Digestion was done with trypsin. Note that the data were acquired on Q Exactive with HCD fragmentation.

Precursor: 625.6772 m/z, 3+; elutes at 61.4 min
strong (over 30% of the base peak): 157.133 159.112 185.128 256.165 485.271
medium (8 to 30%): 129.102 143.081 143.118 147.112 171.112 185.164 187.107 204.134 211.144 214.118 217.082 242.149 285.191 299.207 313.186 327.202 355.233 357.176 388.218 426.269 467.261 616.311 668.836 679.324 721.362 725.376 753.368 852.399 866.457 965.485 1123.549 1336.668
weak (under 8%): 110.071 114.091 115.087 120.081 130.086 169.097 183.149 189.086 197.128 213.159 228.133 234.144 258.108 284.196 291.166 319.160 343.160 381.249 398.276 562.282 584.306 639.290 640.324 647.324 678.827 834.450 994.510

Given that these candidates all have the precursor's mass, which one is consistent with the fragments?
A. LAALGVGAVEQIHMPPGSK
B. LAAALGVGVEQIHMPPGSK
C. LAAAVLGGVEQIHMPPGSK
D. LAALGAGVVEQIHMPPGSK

Choose C, LAAAVLGGVEQIHMPPGSK. Matching b and y ions: 16 for A, 15 for B, 19 for C and 15 for D.

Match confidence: near certain, 99%
Identified fragments: 110.07 = immonium H, 115.09 = int(AA-CO), 129.10 = y(1)-H2O, 130.09 = y(1)-NH3, 143.08 = int(AA), 143.12 = int(AV-CO), 147.11 = y(1), 157.13 = a(2), 171.11 = int(AV), 185.13 = b(2), 185.16 = int(VL-CO), 213.16 = int(VL), 214.12 = int(AAA), 228.13 = int(LGG), 234.14 = y(2), 242.15 = int(QI), 256.17 = b(3), 258.11 = int(EQ), 284.20 = int(AVL), 291.17 = y(3), 299.21 = a(4), 313.19 = int(AAAV), 327.20 = b(4), 343.16 = int(GGVE), 355.23 = int(AAVL), 357.18 = int(VEQ), 388.22 = y(4), 398.28 = a(5), 426.27 = b(5), 467.26 = y(5)-H2O, 485.27 = y(5), 562.28 = y(10)^2, 616.31 = y(6), 640.32 = y(12)^2, 668.84 = y(13)^2, 725.38 = y(14)^2, 753.37 = y(7), 866.46 = y(8), 994.51 = y(9), 1123.55 = y(10), 1336.67 = y(13)